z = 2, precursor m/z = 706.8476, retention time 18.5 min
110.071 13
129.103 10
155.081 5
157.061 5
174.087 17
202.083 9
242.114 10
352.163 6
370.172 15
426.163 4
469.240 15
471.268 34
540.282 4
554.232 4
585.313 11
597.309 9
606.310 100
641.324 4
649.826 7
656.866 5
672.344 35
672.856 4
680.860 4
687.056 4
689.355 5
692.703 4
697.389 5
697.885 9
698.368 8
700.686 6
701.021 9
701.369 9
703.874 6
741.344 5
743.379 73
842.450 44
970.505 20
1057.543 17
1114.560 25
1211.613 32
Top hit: NSPGSQVASNPRQA
ID confidence: high, 99%
Close rivals: none close
Mass error: +0.2 ppm
Share of listed intensity explained: 80%
Backbone bonds with an ion: 10 of 13
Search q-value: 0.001
Source protein: 5'-3' exoribonuclease 2 (XRN2, Q9H0D6)
Protein positions: 447-460
Species: Homo sapiens
Observed mass: 1411.681 Da
Stretches of unproven order: P11-A14
Peak annotations:
471.268: y4
585.313: y5
672.344: y6
743.379: y7
842.450: y8
970.505: y9
1057.543: y10
1114.560: y11
1211.613: y12
606.310: y12²⁺
649.826: y13²⁺
202.083: b2
741.344: b8
597.309: y12-H2O²⁺
426.163: b5-NH3
174.087: a2
155.081: internal-PG
242.114: internal-SPG
370.172: internal-PGSQ
469.240: internal-PGSQV

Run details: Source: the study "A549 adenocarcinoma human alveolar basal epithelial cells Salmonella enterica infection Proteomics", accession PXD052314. Species listed for the study: Escherichia coli and Homo sapiens. These peptides were analyzed without prior protease digestion. Fragment spectra were generated by HCD and measured on Orbitrap Exploris 480.